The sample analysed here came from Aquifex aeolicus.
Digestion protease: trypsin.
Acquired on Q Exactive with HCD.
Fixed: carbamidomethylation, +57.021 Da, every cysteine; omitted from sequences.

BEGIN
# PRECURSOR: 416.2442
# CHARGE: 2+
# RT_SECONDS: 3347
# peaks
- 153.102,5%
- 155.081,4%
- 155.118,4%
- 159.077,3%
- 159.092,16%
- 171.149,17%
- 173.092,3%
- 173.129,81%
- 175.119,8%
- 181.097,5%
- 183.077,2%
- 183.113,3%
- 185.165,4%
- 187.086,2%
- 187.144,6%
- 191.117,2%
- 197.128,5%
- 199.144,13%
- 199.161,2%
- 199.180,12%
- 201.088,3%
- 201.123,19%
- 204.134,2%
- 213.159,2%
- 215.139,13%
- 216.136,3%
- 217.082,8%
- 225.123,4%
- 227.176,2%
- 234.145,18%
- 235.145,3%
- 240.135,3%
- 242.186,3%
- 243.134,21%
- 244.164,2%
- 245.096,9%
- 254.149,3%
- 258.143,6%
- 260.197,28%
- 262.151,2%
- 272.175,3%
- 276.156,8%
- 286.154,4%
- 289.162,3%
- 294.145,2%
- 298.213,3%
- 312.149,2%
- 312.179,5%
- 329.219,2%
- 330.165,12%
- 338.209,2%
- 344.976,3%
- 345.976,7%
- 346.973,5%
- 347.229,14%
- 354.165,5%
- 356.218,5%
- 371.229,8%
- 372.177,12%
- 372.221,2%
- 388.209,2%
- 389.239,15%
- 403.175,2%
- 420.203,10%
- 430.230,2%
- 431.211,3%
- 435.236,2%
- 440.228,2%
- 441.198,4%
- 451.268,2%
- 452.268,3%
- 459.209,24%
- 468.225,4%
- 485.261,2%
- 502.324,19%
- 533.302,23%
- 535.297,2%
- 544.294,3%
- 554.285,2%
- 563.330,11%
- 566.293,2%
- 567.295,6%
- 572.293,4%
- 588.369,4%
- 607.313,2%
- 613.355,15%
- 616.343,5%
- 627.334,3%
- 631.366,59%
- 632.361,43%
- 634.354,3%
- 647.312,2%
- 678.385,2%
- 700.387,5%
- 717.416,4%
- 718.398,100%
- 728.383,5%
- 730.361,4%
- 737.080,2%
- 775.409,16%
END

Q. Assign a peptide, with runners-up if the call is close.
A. LSELEIK
P(correct): 0.99
Lower-ranked matches: n/a

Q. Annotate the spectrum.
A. [(718.398, "y6"), (173.129, "a2"), (631.366, "y5"), (260.197, "y2"), (459.209, "internal SELE"), (243.134, "internal EL"), (502.324, "y4"), (201.123, "b2"), (389.239, "y3"), (613.355, "y5-H2O"), (215.139, "internal EL-CO"), (330.165, "b3"), (372.177, "internal ELE"), (217.082, "internal SE"), (371.229, "y3-H2O"), (700.387, "y6-H2O"), (356.218, "internal LEI"), (354.165, "internal ELE-H2O"), (225.123, "internal EL-H2O"), (572.293, "b5"), (242.186, "y2-H2O"), (183.113, "b2-H2O"), (544.294, "a5"), (485.261, "internal ELEI"), (554.285, "b5-H2O"), (338.209, "internal LEI-H2O")]

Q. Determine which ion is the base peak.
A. Ion: y6. m/z: 718.398. Corresponds to the last 6 residues (SELEIK), charge 1+.

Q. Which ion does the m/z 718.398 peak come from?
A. Peak at m/z 718.398, assigned y6: the last 6 residues (SELEIK), charge 1+.